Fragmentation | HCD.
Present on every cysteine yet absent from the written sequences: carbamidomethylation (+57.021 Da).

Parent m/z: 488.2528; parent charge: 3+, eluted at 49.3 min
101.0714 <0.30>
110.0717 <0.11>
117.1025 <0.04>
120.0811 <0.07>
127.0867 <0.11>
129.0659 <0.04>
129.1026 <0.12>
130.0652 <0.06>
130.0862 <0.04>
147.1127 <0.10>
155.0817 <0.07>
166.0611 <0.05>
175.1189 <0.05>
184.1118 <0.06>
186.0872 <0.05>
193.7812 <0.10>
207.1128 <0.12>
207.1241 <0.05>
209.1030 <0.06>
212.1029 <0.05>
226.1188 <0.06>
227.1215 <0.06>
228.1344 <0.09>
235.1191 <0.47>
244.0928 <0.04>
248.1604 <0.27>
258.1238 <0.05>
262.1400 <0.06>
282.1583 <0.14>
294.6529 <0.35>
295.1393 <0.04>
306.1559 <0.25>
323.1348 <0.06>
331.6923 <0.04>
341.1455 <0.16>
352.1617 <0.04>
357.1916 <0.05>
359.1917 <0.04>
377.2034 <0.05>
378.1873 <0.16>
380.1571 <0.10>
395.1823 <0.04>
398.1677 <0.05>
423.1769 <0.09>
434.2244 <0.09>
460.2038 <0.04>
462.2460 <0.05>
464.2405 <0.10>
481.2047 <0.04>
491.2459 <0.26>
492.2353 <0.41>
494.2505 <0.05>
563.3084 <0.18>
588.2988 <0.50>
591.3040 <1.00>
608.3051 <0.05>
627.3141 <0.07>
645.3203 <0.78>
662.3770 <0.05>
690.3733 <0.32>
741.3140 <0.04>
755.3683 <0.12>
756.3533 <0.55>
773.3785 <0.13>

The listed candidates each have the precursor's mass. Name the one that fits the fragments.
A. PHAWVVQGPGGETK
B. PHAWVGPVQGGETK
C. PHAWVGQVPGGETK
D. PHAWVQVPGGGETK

The answer is PHAWVVQGPGGETK, option A. How many b and y ions does each candidate match? 15 for A, 10 for B, 12 for C and 11 for D.

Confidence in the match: 99%
Fragment annotation:
* 147.11 = y1
* 248.16 = y2
* 377.20 = y3
* 434.22 = y4
* 491.25 = y5
* 588.30 = y6
* 294.65 = y6^2+
* 645.32 = y7
* 773.38 = y8
* 235.12 = b2
* 306.16 = b3
* 492.24 = b4
* 591.30 = b5
* 690.37 = b6
* 608.31 = b12^2+
* 129.10 = y1-18
* 130.09 = y1-17
* 359.19 = y3-18
* 209.10 = y4-17^2+
* 627.31 = y7-18
* 755.37 = y8-18
* 756.35 = y8-17
* 378.19 = y8-18^2+
* 207.12 = a2
* 464.24 = a4
* 563.31 = a5
* 662.38 = a6
* 127.09 = int(GP-28)
* 155.08 = int(GP)
* 186.09 = int(QG)
* 212.10 = int(GPG)
* 228.13 = int(VQ)
* 244.09 = int(GGE)
* 258.12 = int(AW)
* 341.15 = int(PGGE)
* 357.19 = int(AWV)
* 395.18 = int(HAW)
* 494.25 = int(HAWV)
* 101.07 = imm. Q
* 110.07 = imm. H